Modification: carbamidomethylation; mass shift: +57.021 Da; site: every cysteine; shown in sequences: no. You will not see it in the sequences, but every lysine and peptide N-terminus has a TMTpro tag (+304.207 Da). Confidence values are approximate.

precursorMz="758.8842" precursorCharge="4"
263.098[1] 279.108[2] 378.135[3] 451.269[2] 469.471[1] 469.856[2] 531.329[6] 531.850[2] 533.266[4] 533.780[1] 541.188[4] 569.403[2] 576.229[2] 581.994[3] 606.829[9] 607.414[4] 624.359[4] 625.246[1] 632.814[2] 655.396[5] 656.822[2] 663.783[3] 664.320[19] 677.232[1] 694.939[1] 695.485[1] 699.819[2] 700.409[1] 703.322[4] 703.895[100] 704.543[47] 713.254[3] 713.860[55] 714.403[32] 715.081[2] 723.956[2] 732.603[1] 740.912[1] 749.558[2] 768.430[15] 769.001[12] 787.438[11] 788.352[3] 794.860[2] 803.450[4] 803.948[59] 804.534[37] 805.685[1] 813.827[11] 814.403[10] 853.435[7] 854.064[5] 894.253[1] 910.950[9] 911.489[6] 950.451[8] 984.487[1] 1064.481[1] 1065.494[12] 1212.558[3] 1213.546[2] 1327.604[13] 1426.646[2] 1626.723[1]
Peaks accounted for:
y2 +KR	607.414
y6^2	531.329
y8^2 +FT	655.396
y9^2 +P	703.895
y10^2 +E	768.430
y11^2 +A	803.948
y14^2 +FDV	984.487
b5	950.451
b6 +D	1065.494
b7 +F	1212.558
b8 +D	1327.604
b9 +V	1426.646
b11 +AE	1626.723
int(DFD)	378.135
int(YDFD)	541.188
b7 13C	1213.546
Matches:
1) DGFYYDFDVAEPFTPEDLKR 0.99
Elemental formula: C129[13C]14H204N26[15N]4O42
Cleavages seen: 10 of 19
Source protein: Threonine--tRNA ligase (thrS, A0A291Q4A5)
Residues: 100-119
Species: Streptomyces formicae
Precursor neutral mass: 3031.508 Da
Order not shown by the fragments: D1-Y5, F13-T14, P15-L18, K19-R20

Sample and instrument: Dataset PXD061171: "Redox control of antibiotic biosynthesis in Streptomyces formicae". The sample was taken from Streptomyces formicae. Sample conditions: material: whole-cell biomass; medium: SFM agar; time: 5 days growth. The digestion used trypsin. Mass spectrometer Orbitrap Eclipse, fragmentation CID.